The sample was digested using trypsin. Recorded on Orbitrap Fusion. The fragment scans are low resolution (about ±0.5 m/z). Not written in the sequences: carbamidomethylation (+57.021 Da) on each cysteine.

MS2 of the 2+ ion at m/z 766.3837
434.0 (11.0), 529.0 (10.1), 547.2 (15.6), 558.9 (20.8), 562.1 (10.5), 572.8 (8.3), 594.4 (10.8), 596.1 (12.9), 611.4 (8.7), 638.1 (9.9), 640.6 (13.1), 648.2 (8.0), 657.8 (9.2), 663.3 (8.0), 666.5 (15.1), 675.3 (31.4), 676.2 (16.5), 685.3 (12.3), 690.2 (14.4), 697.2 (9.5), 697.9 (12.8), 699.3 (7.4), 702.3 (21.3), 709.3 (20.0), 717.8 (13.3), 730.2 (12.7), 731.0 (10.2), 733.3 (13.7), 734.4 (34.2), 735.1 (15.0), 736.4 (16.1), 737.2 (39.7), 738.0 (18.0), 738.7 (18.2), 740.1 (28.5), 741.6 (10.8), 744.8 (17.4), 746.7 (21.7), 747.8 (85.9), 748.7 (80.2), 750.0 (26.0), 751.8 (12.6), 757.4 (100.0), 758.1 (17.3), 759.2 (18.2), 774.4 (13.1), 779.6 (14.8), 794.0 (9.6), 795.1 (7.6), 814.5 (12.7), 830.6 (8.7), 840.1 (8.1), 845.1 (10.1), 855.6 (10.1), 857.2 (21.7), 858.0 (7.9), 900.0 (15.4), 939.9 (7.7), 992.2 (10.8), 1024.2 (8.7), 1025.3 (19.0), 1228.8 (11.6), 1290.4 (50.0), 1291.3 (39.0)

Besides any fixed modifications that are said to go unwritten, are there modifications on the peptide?
The answer is no.

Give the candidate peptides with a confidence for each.
LQSDDQAVQLEASK
Conf.: 0.99

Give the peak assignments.
434.0 -> y(4); 547.2 -> y(5); 675.3 -> y(6); 774.4 -> y(7); 1290.4 -> y(12); 558.9 -> b(5); 857.2 -> b(8); 740.1 -> b(7)-H2O; 757.4 -> precursor-H2O++; 676.2 -> y(6) iso1; 1291.3 -> y(12) iso1

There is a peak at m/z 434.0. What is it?
The m/z 434.0 peak is y(4), meaning the last 4 residues (EASK), charge 1+.

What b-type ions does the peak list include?
b5 and b8.

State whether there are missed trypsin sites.
No missed cleavages.

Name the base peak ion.
The peak at m/z 757.4 is assigned to precursor-H2O++, which represents the whole peptide after loss of water.